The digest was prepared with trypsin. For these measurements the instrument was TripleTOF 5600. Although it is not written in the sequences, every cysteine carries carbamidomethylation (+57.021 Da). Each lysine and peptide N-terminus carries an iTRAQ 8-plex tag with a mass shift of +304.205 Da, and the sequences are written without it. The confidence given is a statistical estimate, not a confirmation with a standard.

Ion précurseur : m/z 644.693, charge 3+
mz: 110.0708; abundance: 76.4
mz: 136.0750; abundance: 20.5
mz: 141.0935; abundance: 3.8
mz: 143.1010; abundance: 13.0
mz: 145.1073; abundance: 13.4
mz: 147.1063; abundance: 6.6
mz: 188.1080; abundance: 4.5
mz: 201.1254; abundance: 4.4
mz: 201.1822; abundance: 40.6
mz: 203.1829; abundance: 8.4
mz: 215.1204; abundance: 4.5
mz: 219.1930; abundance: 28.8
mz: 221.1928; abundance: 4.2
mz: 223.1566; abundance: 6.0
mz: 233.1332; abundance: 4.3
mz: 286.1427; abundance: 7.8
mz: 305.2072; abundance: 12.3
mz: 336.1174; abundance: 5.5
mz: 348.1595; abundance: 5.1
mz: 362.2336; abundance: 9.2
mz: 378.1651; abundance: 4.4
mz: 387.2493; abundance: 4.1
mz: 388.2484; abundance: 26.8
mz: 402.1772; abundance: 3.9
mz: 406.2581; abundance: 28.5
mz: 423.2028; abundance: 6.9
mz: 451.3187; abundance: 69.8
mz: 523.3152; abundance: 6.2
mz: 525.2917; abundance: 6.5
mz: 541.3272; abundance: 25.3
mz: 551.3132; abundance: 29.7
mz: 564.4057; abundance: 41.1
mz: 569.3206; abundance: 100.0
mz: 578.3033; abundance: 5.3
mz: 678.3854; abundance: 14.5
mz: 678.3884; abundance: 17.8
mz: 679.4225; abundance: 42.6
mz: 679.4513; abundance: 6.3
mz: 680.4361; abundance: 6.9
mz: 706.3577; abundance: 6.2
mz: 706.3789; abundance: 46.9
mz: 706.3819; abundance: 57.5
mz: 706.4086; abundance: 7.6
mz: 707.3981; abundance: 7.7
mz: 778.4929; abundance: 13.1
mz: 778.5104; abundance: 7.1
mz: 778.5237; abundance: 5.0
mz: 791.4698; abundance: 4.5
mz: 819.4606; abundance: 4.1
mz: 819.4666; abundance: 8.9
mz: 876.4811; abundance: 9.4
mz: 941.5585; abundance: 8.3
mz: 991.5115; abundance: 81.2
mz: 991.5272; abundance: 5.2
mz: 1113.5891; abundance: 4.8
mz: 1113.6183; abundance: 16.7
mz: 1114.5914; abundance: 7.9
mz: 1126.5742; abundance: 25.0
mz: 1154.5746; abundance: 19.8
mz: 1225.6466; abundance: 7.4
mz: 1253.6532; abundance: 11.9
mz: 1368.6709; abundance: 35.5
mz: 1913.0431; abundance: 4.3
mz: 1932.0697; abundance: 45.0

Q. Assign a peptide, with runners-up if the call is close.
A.
1. TYHIGDYVDIK [very high, 99%]

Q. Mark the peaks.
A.
ion	m/z
immonium H	110.0708
immonium Y	136.0750
internal-GDY	336.1174
internal-DYV	378.1651
b1	406.2581
y1	451.3187
a2	541.3272
b2-H2O	551.3132
y2	564.4057
b2	569.3206
a3	678.3884
y3	679.4225
b3	706.3819
y4	778.4929
a4	791.4698
b4	819.4666
b5	876.4811
y5	941.5585
b6	991.5115
y7	1113.6183
a7	1126.5742
b7	1154.5746
a8	1225.6466
b8	1253.6532
b9	1368.6709
prec	1932.0697

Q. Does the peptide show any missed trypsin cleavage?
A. No.

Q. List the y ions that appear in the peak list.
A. y1, y2, y3, y4, y5 and y7.